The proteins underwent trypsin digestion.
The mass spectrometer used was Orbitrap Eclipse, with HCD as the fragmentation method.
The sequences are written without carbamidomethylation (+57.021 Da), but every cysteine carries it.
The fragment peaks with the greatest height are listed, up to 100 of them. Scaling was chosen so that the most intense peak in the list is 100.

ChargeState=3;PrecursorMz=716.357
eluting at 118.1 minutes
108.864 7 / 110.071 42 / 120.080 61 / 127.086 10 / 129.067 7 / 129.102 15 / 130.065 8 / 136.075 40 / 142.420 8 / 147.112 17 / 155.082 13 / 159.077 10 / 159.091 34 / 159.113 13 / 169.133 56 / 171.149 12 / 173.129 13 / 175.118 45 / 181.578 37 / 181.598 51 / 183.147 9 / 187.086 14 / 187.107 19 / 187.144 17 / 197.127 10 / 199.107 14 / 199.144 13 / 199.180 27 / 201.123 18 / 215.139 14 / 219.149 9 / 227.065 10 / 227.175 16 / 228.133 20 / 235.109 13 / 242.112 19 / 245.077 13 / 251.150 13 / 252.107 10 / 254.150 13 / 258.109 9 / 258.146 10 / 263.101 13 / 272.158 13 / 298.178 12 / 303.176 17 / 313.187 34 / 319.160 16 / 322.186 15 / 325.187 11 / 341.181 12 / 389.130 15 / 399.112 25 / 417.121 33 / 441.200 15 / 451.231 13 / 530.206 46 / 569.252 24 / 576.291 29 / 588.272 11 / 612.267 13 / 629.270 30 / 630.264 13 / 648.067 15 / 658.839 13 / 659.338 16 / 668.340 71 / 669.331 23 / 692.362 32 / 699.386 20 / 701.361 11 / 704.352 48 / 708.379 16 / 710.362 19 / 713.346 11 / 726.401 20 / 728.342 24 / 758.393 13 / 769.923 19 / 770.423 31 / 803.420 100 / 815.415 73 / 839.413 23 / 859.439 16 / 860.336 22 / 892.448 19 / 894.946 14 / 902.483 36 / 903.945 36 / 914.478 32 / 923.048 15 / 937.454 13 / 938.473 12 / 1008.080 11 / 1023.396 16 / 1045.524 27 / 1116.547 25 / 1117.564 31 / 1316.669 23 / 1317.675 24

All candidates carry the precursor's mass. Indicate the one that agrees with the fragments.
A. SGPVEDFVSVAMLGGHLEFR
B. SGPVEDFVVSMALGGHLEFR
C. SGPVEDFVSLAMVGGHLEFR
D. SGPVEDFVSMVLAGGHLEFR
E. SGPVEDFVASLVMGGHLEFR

Choice C, SGPVEDFVSLAMVGGHLEFR.

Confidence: high
Fragment ions: 110.071 -> immonium H; 120.080 -> immonium F; 175.118 -> y1; 242.112 -> b3; 252.107 -> internal-GGH; 254.150 -> internal-GPV; 272.158 -> internal-SLA; 313.187 -> a4; 322.186 -> y2; 341.181 -> b4; 451.231 -> y3; 658.839 -> y12++; 659.338 -> y12++ M+1; 668.340 -> y18+++; 701.361 -> y5; 708.379 -> y13++; 710.362 -> precursor-H2O+++; 758.393 -> y6; 815.415 -> y7; 839.413 -> y15++; 894.946 -> y16-H2O++; 903.945 -> y16++; 914.478 -> y8; 1045.524 -> y9; 1116.547 -> y10; 1316.669 -> y12; 1317.675 -> y12 M+1